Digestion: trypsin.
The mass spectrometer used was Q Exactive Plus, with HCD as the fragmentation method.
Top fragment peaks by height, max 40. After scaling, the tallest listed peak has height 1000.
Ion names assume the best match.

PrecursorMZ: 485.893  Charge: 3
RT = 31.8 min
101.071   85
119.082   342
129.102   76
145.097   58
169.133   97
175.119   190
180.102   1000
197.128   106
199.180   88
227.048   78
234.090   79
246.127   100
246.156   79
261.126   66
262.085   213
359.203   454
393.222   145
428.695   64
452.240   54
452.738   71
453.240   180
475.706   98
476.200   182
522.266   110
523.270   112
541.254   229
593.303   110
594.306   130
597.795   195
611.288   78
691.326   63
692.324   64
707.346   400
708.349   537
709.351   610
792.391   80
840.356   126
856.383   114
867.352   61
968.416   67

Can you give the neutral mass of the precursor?
Computed: 1454.657 Da. Method: (m/z − 1.00728) × 3.

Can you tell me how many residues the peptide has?
Number of residues: 12.

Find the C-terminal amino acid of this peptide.
Residue: arginine (R).

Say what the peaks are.
Q immonium at 101.071; y1 at 175.119; a2 at 234.090; b2 at 262.085; y3 at 359.203; y8-H2O(2+) at 475.706; y8-NH3(2+) at 476.200; y9(2+) at 541.254; y10(2+) at 597.795; y5 at 611.288; y7 at 840.356; y8 at 968.416

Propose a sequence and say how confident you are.
TC(+57.02)LLQNDHDPSR (prob. 99%)

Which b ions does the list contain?
b2.

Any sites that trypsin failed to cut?
Missed sites: 0.